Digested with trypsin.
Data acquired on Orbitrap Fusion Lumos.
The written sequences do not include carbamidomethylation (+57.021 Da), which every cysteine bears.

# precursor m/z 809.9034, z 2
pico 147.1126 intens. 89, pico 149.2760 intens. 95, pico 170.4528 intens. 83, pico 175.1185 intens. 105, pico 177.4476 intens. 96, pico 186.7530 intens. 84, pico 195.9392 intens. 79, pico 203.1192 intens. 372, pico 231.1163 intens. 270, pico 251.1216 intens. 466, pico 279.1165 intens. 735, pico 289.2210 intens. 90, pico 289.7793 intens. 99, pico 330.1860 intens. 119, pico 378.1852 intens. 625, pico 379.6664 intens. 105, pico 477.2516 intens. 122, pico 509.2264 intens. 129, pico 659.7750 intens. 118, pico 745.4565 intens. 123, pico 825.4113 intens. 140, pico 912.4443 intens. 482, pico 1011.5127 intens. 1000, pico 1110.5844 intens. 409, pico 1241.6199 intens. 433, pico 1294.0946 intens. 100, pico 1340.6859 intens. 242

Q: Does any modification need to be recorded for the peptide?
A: No reportable modification.

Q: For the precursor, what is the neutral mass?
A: By the relation M = (m/z − 1.00728) × 2, M is 1617.792 Da.

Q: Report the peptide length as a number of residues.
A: Length: 14 residues.

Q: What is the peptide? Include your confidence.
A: FMVMVVSSNSKFDK
Probability correct: 99%

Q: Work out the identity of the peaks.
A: 147.1126: y1 | 231.1163: internal MV | 251.1216: a2 | 279.1165: b2 | 330.1860: internal VMV | 378.1852: b3 | 509.2264: b4 | 825.4113: y7 | 912.4443: y8 | 1011.5127: y9 | 1110.5844: y10 | 1241.6199: y11 | 1340.6859: y12

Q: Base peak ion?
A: The signal at m/z 1011.5127 corresponds to y9, namely the last 9 residues (VSSNSKFDK), charge 1+.